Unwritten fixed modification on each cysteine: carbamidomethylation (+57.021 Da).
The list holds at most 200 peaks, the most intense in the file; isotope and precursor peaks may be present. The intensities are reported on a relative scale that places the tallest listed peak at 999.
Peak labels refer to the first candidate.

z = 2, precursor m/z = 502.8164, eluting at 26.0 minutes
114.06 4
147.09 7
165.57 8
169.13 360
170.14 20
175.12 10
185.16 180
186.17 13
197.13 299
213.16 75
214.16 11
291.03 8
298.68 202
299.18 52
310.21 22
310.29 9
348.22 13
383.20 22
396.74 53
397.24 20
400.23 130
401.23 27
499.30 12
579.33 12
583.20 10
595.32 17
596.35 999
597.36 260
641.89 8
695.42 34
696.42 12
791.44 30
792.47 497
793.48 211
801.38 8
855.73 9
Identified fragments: internal-VP-CO = 169.13, internal-VP-CO+i = 170.14, y(1) = 175.12, a(2) = 185.16, a(2)+i = 186.17, internal-VP = 197.13, b(2) = 213.16, b(2)+i = 214.16, y(5)²⁺ = 298.68, y(5)²⁺+i = 299.18, b(3) = 310.21, y(6)²⁺ = 348.22, y(3)-NH3 = 383.20, y(7)²⁺ = 396.74, y(7)²⁺+i = 397.24, y(3) = 400.23, y(3)+i = 401.23, y(4) = 499.30, y(5)-NH3 = 579.33, y(5) = 596.35, y(5)+i = 597.36, y(6) = 695.42, y(6)+i = 696.42, y(7) = 792.47, y(7)+i = 793.48
Best hit: IVPVPVPQR
Certainty: confident, 99%
Modifications: none | Molecular formula: C47H81N13O11 | Theoretical neutral mass: 1003.6179 Da | Precursor mass error: +0.4 ppm | Share of listed intensity explained: 97% | Cleavages seen: 6 of 8 | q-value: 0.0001 | Termini: one end was not made by the enzyme

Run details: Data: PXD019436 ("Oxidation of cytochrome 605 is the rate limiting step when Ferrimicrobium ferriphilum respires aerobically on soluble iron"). The sample material stems from Ferrimicrobium acidiphilum DSM 19497. Sample details: strain: DSM 19497; material: cells. The digestion used trypsin. Tandem mass spectra were obtained on Orbitrap Fusion by means of HCD fragmentation.